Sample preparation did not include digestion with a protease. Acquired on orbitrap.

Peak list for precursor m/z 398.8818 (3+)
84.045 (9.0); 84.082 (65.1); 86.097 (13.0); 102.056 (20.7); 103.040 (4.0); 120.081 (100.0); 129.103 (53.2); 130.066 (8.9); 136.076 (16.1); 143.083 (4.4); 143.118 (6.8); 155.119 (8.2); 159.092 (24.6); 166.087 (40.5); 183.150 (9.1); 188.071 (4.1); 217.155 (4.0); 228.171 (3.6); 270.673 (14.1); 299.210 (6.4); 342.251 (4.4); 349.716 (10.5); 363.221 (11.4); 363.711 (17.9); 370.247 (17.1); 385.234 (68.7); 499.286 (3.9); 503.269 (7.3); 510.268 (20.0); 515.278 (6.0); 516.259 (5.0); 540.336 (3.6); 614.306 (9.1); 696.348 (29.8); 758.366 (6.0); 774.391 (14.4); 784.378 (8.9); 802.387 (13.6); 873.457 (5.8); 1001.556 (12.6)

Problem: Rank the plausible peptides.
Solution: KVAAEWRSTF - 99%

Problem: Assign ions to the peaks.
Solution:
y1: 166.087
y4: 510.268
y5: 696.348
b2: 228.171
b3: 299.210
b4: 370.247
b5: 499.286
b9²⁺: 515.278
a4: 342.251
imm. E-H2O: 84.045
imm. K-NH3: 84.082
imm. E: 102.056
imm. F: 120.081
imm. W: 159.092

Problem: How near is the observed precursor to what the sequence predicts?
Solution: From the calculated m/z, 398.8804, an error of +3.6 ppm follows.

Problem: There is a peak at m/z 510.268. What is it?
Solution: Ion: y4. m/z: 510.268. Corresponds to the last 4 residues (RSTF), charge 1+.